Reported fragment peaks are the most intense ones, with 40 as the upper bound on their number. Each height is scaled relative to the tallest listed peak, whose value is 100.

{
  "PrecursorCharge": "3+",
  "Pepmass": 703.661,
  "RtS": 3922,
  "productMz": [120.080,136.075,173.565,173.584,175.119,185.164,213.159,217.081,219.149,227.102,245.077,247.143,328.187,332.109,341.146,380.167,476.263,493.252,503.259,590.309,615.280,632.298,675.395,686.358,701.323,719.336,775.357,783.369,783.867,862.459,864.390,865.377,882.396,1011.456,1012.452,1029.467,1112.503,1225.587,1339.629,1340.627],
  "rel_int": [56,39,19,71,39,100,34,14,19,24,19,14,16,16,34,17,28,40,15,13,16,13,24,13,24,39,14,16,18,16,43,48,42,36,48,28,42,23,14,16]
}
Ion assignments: 175.12 (y1+ +R) | 503.26 (y4+ +NVD) | 632.30 (y5+ +E) | 719.34 (y6+ +S) | 882.40 (y7+ +Y) | 1029.47 (y8+ +F) | 1112.50 (y9+ +T(-h2o)) | 1225.59 (y10+ +L) | 1339.63 (y11+ +N) | 783.37 (y13++ +PE) | 213.16 (b2+ +LV) | 328.19 (b3+ +D) | 615.28 (y5-NH3+) | 701.32 (y6-H2O+) | 864.39 (y7-H2O+) | 865.38 (y7-NH3+) | 1011.46 (y8-H2O+) | 1012.45 (y8-NH3+) | 185.16 (a2+) | 217.08 (int. ES) | 227.10 (int. PE) | 245.08 (int. DE) | 332.11 (int. DES) | 341.15 (int. PEN) | 120.08 (imm F) | 136.08 (imm Y) | 783.87 (y13++ iso1) | 1340.63 (y11+ iso1)
Call: LVDESPENLT(-h2o)FYSENVDR, 0.75; else LVDESPENLTFYS(-h2o)ENVDR, 0.05; else something else, 0.20
The fragments leave the site open.
Precursor neutral mass: 2107.961 Da

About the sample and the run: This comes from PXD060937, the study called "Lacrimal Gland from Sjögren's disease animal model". The sample was sourced from Mus musculus. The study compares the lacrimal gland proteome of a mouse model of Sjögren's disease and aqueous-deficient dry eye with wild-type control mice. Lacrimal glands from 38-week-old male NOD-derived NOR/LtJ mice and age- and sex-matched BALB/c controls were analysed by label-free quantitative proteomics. Experimental condition: material: lacrimal gland; strain: BALB/c; health: healthy control; time: 38 weeks of age; extract: urea lysate, S-Trap tryptic digest. Enzyme used for proteolysis: trypsin. MS/MS on Orbitrap Fusion ETD, fragmentation by HCD.